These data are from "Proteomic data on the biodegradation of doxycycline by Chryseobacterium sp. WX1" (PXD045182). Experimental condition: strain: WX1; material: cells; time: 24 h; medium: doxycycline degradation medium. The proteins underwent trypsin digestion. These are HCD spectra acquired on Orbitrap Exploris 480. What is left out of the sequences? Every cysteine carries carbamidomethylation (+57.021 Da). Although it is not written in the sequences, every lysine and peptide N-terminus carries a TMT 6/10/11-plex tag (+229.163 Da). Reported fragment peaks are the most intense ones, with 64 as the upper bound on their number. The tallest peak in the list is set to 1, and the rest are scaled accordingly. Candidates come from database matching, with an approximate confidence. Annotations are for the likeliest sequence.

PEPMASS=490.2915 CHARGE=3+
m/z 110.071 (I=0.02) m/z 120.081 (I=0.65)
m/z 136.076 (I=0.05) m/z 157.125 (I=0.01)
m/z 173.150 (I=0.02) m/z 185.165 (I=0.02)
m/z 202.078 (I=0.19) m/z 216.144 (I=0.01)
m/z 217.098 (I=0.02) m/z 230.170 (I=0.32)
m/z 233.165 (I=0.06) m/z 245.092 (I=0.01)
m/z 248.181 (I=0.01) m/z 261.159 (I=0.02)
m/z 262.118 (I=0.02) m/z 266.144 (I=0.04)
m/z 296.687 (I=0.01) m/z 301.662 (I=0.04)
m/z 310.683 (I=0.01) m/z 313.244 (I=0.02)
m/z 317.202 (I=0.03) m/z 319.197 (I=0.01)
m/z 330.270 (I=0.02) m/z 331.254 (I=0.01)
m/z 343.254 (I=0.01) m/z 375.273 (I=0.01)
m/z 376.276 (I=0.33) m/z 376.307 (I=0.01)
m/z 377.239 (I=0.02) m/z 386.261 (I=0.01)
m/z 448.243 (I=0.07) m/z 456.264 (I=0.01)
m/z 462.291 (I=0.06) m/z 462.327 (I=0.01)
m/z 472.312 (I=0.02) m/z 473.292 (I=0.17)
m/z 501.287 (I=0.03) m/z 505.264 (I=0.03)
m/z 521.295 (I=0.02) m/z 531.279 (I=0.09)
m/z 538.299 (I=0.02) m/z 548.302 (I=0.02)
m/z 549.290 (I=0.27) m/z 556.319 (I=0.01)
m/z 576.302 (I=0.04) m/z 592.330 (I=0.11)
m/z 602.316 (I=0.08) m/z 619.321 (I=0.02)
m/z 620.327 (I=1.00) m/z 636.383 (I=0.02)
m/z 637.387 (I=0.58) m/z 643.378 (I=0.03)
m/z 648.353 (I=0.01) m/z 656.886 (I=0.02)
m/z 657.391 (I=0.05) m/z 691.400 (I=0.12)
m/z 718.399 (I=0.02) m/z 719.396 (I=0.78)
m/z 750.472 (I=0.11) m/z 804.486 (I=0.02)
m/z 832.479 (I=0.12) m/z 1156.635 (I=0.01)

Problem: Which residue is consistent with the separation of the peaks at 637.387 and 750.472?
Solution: Observed difference: 113.085. Matching residue: leucine or isoleucine (L/I). Residue mass: 113.084.

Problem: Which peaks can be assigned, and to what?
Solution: 120.081 F immonium, 230.170 whole tag, 233.165 internal-IF-CO, 261.159 internal-IF, 262.118 internal-FN, 310.683 y3-NH3(2+), 317.202 b1, 319.197 y3(2+), 376.276 y1, 448.243 b2, 472.312 y2-H2O, 473.292 y2-NH3, 521.295 a3, 531.279 b3-H2O, 549.290 b3, 592.330 a4, 602.316 b4-H2O, 620.327 b4, 637.387 y3, 691.400 a5, 719.396 b5, 750.472 y4, 804.486 a6, 832.479 b6

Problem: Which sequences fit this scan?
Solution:
1) SMTAVIFNK (near certain, 99%)

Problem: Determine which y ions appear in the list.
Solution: y1, y3 and y4.